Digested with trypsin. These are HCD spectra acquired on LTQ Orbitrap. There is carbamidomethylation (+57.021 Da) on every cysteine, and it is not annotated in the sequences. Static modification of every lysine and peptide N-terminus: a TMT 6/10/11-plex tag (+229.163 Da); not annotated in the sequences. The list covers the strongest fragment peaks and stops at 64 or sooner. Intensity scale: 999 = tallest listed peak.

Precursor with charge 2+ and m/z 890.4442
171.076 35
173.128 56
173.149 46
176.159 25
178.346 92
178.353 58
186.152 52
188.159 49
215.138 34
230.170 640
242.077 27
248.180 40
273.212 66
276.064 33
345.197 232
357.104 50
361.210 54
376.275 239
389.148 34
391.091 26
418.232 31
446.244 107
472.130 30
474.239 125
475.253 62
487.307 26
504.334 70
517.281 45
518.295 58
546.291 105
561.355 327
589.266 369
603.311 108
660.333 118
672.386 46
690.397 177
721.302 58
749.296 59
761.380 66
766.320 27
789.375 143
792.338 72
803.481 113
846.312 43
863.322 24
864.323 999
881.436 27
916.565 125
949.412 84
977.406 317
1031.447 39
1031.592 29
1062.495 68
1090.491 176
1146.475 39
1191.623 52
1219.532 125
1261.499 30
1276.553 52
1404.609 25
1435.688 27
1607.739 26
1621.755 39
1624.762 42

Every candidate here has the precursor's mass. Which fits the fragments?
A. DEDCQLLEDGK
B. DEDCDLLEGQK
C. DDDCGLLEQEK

DEDCDLLEGQK, choice B. b and y ion matches: 9 for A, 19 for B and 4 for C.

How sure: almost certain
Identified fragments: 864.323 (b5); 230.170 (tag ion); 589.266 (b3); 561.355 (y3); 977.406 (b6); 376.275 (y1); 345.197 (b1); 690.397 (y4); 1090.491 (b7); 474.239 (b2); 1219.532 (b8); 916.565 (y6); 803.481 (y5); 446.244 (a2); 949.412 (a6); 504.334 (y2); 1062.495 (a7); 749.296 (b4); 721.302 (a4); 1191.623 (y8); 1276.553 (b9); 672.386 (y4-H2O); 846.312 (b5-H2O); 389.148 (int. CDL); 276.064 (int. DC); 1031.592 (y7); 881.436 (parent-H2O(2+)); 1435.688 (y10); 487.307 (y2-NH3); 391.091 (int. DCD); 1404.609 (b10)